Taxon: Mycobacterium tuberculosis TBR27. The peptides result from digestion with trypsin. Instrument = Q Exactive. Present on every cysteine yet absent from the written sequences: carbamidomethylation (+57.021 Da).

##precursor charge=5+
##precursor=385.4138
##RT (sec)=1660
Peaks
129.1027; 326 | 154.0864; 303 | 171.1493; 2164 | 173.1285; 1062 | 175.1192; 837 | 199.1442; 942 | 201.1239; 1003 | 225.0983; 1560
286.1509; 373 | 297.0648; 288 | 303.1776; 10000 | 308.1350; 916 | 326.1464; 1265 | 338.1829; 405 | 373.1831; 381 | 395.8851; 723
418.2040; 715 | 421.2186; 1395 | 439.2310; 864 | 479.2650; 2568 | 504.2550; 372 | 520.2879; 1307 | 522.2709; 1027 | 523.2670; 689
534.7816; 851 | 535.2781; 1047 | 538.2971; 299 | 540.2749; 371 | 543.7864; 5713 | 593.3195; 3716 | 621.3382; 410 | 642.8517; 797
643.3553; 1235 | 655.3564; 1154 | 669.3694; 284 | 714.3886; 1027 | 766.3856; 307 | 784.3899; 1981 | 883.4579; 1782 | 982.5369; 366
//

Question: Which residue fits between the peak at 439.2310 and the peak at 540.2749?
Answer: The step is 101.0439; threonine (T) has residue mass 101.0477 and matches it.

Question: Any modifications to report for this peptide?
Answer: No, there is none to report.

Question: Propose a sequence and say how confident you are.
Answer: TSHITVVVESRPAKDQR - secure, 99%

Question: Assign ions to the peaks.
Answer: {"int VV-28": 171.1493, "int TV-28": 173.1285, "y1": 175.1192, "int VV": 199.1442, "int TV": 201.1239, "int SH": 225.0983, "y2-17": 286.1509, "y2": 303.1776, "b3-18": 308.1350, "b3": 326.1464, "int SHI": 338.1829, "int ESR": 373.1831, "y10(3+)": 395.8851, "y3": 418.2040, "b4-18": 421.2186, "b4": 439.2310, "y8(2+)": 479.2650, "b5-18": 522.2709, "b5-18+i": 523.2670, "y9-18(2+)": 534.7816, "y9-17(2+)": 535.2781, "b5": 540.2749, "y9(2+)": 543.7864, "y10(2+)": 593.3195, "b6-18": 621.3382, "y11(2+)": 642.8517, "y11(2+)+i": 643.3553, "y6": 714.3886}

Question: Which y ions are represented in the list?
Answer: y1, y2, y3, y6, y8, y9, y10 and y11.

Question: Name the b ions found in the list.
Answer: b3, b4 and b5.

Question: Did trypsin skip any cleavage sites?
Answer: Yes, 1; the enzyme did not cut after K14.